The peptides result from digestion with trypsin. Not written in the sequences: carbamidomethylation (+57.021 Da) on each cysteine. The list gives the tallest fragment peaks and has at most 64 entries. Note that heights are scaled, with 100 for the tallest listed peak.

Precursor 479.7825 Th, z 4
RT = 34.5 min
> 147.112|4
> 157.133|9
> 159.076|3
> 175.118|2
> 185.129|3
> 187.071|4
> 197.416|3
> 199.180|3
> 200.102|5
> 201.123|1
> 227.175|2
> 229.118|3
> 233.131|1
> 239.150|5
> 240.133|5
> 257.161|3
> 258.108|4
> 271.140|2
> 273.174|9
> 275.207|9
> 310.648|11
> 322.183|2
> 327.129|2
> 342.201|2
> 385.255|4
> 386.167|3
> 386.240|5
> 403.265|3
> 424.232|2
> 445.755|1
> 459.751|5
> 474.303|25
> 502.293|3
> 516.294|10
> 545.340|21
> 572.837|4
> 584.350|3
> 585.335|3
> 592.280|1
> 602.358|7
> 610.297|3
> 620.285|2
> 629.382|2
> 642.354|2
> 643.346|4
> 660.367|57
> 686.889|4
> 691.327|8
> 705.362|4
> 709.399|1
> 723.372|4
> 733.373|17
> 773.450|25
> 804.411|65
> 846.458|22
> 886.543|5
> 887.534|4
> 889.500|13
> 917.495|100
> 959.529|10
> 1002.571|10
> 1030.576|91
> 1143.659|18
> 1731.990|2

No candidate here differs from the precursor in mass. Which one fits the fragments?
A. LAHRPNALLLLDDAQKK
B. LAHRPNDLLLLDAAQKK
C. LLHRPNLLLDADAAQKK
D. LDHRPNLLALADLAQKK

The answer is B, LAHRPNDLLLLDAAQKK. A count of matched b and y ions gives 8 for A, 16 for B, 9 for C and 12 for D.

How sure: very high, 99%
Annotated peaks: y1 147.112, a2 157.133, internal-DA-CO 159.076, b2 185.129, internal-DA 187.071, internal-LL-CO 199.180, internal-AQ 200.102, internal-DL-CO 201.123, internal-LL 227.175, internal-DL 229.118, internal-QK 257.161, internal-DAA 258.108, internal-AAQ 271.140, y5 2+ 273.174, y2 275.207, b3 322.183, internal-PND 327.129, internal-DLL 342.201, y3-H2O 385.255, internal-DAAQ 386.167, y3-NH3 386.240, y3 403.265, y4 474.303, y5 545.340, y6-H2O 642.354, y6-NH3 643.346, y6 660.367, y7 773.450, b7 804.411, y8 886.543, a8 889.500, b8 917.495, b9 1030.576, b10 1143.659, y15 1731.990